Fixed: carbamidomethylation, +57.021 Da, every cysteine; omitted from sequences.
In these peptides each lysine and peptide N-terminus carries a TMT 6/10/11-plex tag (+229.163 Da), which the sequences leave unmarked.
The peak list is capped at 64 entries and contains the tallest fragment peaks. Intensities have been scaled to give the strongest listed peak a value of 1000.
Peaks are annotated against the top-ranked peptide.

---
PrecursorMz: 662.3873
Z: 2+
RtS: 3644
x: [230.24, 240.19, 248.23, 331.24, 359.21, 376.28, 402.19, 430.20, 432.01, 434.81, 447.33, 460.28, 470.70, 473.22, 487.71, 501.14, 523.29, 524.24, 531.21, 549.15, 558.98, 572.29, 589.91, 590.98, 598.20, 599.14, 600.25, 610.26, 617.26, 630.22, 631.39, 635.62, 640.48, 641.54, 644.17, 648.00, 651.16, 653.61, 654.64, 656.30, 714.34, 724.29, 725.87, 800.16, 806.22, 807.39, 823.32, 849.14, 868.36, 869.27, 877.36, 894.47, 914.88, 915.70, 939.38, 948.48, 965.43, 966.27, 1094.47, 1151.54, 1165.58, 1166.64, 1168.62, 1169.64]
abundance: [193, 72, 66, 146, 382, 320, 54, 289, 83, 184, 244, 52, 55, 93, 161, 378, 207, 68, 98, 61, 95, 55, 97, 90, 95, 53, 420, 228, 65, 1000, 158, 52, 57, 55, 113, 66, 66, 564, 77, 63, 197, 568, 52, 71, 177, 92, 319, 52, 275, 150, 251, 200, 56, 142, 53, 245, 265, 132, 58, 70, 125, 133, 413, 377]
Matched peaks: 376.28 y1 +K; 447.33 y2 +A; 610.26 y3 +Y; 724.29 y4 +N; 823.32 y5 +V; 894.47 y6 +A; 965.43 y7 +A; 359.21 b1 +E; 430.20 b2 +A; 501.14 b3 +A; 600.25 b4 +V; 714.34 b5 +N; 877.36 b6 +Y; 948.48 b7 +A; 331.24 a1; 402.19 a2; 473.22 a3; 572.29 a4; 653.61 prec-H2O^2; 966.27 y7 M+1
Best hit: EAAVNYAK
Match confidence: 99%
Lower-ranked matches: none found
Mods: only the fixed ones
Molecular formula: C54[13C]8H100N12[15N]2O17
Bonds covered: 7 of 7
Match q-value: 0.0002
Protein: DNA polymerase (PAPYR_2300, A0ABQ8UT51)
Position in protein: 835-842
Organism: Paratrimastix pyriformis
Neutral mass: 1322.760 Da

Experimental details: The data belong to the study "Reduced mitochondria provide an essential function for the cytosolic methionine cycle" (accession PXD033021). Taxonomy: Paratrimastix pyriformis. Sample details: material: cells; tmt channels: differential centrifugation subcellular fractions (LOPIT). Cleavage enzyme: trypsin. Setup: Orbitrap Fusion, CID. Fragment tolerance: 0.5 m/z.